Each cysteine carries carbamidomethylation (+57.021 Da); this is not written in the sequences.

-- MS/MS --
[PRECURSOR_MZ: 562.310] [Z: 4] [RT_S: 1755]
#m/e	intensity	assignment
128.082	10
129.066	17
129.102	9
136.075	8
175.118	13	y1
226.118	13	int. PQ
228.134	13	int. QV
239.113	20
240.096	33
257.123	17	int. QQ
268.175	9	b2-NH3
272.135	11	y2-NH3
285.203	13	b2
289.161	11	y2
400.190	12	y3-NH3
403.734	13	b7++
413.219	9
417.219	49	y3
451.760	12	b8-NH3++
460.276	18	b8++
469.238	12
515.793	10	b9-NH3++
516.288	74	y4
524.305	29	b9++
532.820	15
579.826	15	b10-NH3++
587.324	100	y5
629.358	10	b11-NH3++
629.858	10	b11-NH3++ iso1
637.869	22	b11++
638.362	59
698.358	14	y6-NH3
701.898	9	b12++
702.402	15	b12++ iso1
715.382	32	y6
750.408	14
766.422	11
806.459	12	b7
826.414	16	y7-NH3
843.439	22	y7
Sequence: KRPAPQQIQQVQQQAVQNR isolated at M+1 [fairly high, 90%]
Modifications: none
Calculated mass: 2244.2199 Da
Share of listed intensity explained: 73%
Backbone bonds with an ion: 12 of 18
Protein match: SWI/SNF-related matrix-associated actin-dependent regulator of chromatin subfamily D member 1 (SMARCD1, Q96GM5)
Protein's organism: Homo sapiens
Precursor neutral mass: 2245.211 Da (M+1 peak)

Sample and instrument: This sample is of Homo sapiens origin. Digestion: trypsin. Fragmentation was done with HCD.